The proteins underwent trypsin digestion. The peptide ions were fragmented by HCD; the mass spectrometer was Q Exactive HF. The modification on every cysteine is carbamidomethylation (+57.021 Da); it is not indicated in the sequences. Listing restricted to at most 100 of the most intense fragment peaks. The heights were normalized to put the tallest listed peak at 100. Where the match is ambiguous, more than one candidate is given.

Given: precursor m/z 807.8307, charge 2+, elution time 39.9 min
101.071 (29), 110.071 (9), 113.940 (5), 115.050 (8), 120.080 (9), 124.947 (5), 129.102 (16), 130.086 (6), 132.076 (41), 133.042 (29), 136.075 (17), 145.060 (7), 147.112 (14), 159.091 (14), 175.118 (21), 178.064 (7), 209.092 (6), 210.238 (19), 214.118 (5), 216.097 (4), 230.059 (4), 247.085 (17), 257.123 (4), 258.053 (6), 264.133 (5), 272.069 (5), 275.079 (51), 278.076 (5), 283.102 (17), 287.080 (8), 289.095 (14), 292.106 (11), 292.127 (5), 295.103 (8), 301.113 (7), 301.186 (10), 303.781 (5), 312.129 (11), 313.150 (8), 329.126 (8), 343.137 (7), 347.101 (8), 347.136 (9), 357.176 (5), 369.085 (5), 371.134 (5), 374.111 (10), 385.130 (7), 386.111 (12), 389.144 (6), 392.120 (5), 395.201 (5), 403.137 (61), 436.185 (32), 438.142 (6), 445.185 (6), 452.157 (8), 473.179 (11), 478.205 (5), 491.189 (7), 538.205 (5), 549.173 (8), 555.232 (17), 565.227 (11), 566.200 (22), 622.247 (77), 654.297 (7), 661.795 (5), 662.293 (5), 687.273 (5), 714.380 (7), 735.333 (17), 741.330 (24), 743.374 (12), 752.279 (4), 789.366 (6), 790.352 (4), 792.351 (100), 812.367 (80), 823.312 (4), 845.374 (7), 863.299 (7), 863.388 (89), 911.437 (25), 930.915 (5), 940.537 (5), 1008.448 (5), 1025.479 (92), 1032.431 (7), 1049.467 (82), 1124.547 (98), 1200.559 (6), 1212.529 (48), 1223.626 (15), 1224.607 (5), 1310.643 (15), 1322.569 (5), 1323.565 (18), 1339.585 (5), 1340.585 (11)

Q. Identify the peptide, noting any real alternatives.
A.
1. NCQYWAGIGECEK [90%]

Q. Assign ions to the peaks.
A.
mz,ion
147.112,y1
436.185,y3
565.227,y4
622.247,y5
735.333,y6
792.351,y7
863.388,y8
1049.467,y9
1212.529,y10
1340.585,y11
275.079,b2
403.137,b3
566.200,b4
752.279,b5
823.312,b6
129.102,y1-H2O
130.086,y1-NH3
845.374,y8-H2O
1322.569,y11-H2O
1323.565,y11-NH3
661.795,y11-H2O^2
258.053,b2-NH3
385.130,b3-H2O
386.111,b3-NH3
549.173,b4-NH3
1032.431,b9-H2O
247.085,a2
538.205,a4
264.133,internal QY-CO
289.095,internal CQ
292.127,internal QY
347.101,internal GEC
357.176,internal GIGE
452.157,internal CQY
478.205,internal QYW
101.071,imm Q
133.042,imm C(cam)
136.075,imm Y
159.091,imm W
662.293,y11-H2O^2 13C

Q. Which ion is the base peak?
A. The m/z 792.351 peak is y7, meaning the last 7 residues (GIGECEK), charge 1+.

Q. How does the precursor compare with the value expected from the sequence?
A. The mass error is -8.3 ppm, as the calculated m/z is 807.8374.

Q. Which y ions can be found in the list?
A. y1, y3, y4, y5, y6, y7, y8, y9, y10 and y11.

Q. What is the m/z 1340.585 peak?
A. The ion y11 accounts for m/z 1340.585: the last 11 residues (QYWAGIGECEK), charge 1+.